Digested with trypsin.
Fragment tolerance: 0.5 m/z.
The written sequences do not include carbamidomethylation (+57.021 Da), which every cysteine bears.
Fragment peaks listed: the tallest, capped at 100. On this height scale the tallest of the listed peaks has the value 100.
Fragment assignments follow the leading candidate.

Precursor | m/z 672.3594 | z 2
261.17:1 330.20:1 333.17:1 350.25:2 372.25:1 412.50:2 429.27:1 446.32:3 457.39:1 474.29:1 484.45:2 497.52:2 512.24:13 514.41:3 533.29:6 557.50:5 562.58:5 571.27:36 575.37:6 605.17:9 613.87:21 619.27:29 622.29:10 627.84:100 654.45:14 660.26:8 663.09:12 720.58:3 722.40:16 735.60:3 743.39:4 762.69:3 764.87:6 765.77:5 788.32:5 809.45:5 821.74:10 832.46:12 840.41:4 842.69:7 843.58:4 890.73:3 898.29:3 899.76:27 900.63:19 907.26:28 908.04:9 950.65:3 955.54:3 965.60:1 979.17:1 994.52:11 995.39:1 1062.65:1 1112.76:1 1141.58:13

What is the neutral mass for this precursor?
The value is 1342.704 Da, the product of (m/z − 1.00728) and 2.

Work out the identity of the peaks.
350.25 y3, 622.29 y6, 832.46 y8, 512.24 b5, 722.40 b7, 809.45 b8, 994.52 b10, 1141.58 b11, 571.27 b11^2, 627.84 b12^2, 995.39 b10 isotope

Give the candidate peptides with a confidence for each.
HLGGFPISGQFLA
Assignment confidence: very strong

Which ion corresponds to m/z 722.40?
The identity of the m/z 722.40 peak is b7: the first 7 residues (HLGGFPI), charge 1+.

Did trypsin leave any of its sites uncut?
No missed sites.

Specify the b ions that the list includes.
b5, b7, b8, b10, b11 and b12.

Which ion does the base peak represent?
What appears at m/z 627.84 is b12^2, namely the first 12 residues (HLGGFPISGQFL), charge 2+.